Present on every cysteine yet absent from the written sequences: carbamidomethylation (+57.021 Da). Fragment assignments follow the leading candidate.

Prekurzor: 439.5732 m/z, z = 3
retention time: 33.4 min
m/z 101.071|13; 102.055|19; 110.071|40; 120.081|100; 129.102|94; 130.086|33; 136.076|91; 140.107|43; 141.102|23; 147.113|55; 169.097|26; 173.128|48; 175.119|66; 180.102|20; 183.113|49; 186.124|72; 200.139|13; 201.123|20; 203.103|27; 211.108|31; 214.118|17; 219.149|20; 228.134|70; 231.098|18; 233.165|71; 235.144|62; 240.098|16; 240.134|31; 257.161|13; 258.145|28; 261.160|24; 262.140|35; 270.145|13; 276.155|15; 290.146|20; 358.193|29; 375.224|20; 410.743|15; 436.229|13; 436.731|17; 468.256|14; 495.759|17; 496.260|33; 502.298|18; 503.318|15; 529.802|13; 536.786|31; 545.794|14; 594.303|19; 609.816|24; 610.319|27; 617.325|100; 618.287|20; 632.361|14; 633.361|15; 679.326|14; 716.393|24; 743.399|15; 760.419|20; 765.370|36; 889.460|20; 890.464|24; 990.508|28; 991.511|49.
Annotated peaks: Imm-Q = 101.071 | Imm-E = 102.055 | y1-18 = 129.102 | y1-17 = 130.086 | y1 = 147.113 | a2 = 200.139 | b2-17 = 211.108 | b2 = 228.134 | y2 = 262.140 | y3-17 = 358.193 | y3 = 375.224 | y7-18^2 = 436.229 | y8^2 = 495.759 | y4 = 503.318 | y5 = 632.361 | y6-17 = 743.399 | y6 = 760.419 | y7 = 889.460 | y8 = 990.508
ID: LNVTEQEKIDK
Est. probability: 0.99
Formula: C56H97N15O21
Calculated monoisotopic mass: 1315.6983 Da
Precursor mass error: -0.4 ppm
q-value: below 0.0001
Organism: Homo sapiens
Order not shown by the fragments: L1-N2

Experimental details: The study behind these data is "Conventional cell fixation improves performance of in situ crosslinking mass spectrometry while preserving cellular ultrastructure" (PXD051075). Species in the dataset: Escherichia coli and Homo sapiens. Experimental condition: strain: A549; material: cells; treatment: no fixation; dose: 1 mM labeling reagent; time: 30 min labeling; medium: Ham's F-12K with 10% FBS. Digestion was done with trypsin. Precursors were fragmented using HCD; instrument: Orbitrap Eclipse.